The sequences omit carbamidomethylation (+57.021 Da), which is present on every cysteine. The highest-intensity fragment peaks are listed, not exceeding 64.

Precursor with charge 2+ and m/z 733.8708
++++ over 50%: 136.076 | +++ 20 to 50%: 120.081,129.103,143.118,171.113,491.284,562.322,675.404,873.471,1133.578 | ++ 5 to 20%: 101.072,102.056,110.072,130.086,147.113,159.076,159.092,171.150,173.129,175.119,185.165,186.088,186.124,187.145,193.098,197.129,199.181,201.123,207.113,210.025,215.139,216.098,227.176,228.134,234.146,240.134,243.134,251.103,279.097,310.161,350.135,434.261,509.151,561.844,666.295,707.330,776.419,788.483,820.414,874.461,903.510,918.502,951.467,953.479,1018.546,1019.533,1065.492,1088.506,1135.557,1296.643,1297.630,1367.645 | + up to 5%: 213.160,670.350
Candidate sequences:
1. VAYDDDILAGTVSK (very strong)
Mods: none
Calculated mass: 1465.7300 Da
Precursor error: -2.0 ppm
Bond coverage: 11 of 13
Source protein: Clu domain-containing protein (Tb08.4A8.470, Q57UX4)
Position in protein: 401-414
Protein's organism: Trypanosoma brucei
Observed mass: 1465.727 Da
Order taken from the database: V1-A2, T11-V12
Peak identities: [(136.08, "imm Y"), (675.40, "y(7)"), (129.10, "y(1)-H2O"), (562.32, "y(6)"), (143.12, "a(2)"), (171.11, "b(2)"), (1133.58, "y(11)"), (491.28, "y(5)"), (1018.55, "y(10)"), (147.11, "y(1)"), (234.15, "y(2)"), (279.10, "int(YD)"), (199.18, "int(IL-CO)"), (1296.64, "y(12)"), (130.09, "y(1)-NH3"), (788.48, "y(8)"), (509.15, "int(YDDD)"), (201.12, "int(TV)"), (159.08, "int(GT)"), (251.10, "int(YD-CO)"), (434.26, "y(4)"), (173.13, "int(TV-CO)"), (227.18, "int(IL)"), (903.51, "y(9)"), (350.14, "int(AYD)")]

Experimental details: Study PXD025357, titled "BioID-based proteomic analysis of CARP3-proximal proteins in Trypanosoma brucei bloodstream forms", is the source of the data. The specimen is from Trypanosoma brucei. Sample conditions: material: cells; time: bloodstream form. enzyme=trypsin. MS used: Q Exactive. Fragment peaks have been charge-reduced to 1+ wherever their charge could be determined.